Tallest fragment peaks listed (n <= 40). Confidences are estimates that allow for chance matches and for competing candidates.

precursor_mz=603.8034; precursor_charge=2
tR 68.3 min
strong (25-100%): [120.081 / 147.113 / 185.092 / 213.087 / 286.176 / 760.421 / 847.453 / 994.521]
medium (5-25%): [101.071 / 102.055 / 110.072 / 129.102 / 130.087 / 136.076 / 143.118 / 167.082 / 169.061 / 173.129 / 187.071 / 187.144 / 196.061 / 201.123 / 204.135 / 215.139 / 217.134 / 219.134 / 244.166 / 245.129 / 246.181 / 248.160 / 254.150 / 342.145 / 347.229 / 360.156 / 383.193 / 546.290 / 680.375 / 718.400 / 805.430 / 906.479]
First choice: DPFSGENITVK
Est. probability: 99%
Modifications: none
Molecular formula: C53H83N13O19
Calculated mass: 1205.5928 Da
Precursor error: -0.5 ppm
Explained intensity: 75%
Bond coverage: 7 of 10
From protein: Protein FAM135A (FAM135A, Q9P2D6)
Taxon: Homo sapiens
Residues the ladder does not order: G5-I8
Identified fragments: imm. F (120.081), y8+ (847.453), a2+ (185.092), b2+ (213.087), y7+ (760.421), y9+ (994.521), y1+ (147.113), int. IT (215.139), y1-H2O+ (129.102), y3+ (347.229), int. TV (201.123), y1-NH3+ (130.087), int. GE (187.071), b3+ (360.156), int. IT-CO (187.144), imm. E (102.055), int. PF-CO (217.134), int. GE-H2O (169.061), int. TV-CO (173.129), y10++ (546.290), y2+ (246.181), int. PF (245.129), b3-H2O+ (342.145)

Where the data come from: Source species: Homo sapiens. Sample conditions: material: saliva; clinical group: healthy; fraction: 1. Digestion: trypsin. Dissociation method: HCD.